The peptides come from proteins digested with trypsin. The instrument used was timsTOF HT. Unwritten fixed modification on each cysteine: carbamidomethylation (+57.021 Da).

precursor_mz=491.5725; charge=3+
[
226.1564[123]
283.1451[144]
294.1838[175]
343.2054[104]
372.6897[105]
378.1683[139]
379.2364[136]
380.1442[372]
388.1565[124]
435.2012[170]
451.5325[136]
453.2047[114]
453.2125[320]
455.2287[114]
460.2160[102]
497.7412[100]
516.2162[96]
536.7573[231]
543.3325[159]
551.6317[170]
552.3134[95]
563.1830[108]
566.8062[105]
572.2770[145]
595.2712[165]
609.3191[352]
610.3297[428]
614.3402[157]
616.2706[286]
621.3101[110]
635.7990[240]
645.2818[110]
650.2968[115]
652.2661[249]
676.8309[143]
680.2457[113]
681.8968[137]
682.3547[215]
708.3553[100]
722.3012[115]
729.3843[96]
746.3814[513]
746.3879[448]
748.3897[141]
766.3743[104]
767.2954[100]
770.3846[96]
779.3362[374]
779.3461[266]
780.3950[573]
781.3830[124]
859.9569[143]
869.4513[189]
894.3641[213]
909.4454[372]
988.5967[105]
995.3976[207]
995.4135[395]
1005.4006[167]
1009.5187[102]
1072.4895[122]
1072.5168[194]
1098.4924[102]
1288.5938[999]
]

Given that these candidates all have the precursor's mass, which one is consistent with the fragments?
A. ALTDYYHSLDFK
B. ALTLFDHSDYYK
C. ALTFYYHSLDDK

ALTDYYHSLDFK, choice A. Number of matched b and y ions: 8 for A, 1 for B and 1 for C.

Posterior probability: 99%
Ion assignments: 294.1838 [y2]; 609.3191 [y5]; 746.3814 [y6]; 909.4454 [y7]; 455.2287 [y7 2+]; 1072.5168 [y8]; 536.7573 [y8 2+]; 1288.5938 [y10]; 635.7990 [y10-H2O 2+]; 380.1442 [internal-TDY]; 453.2125 [internal-HSLD]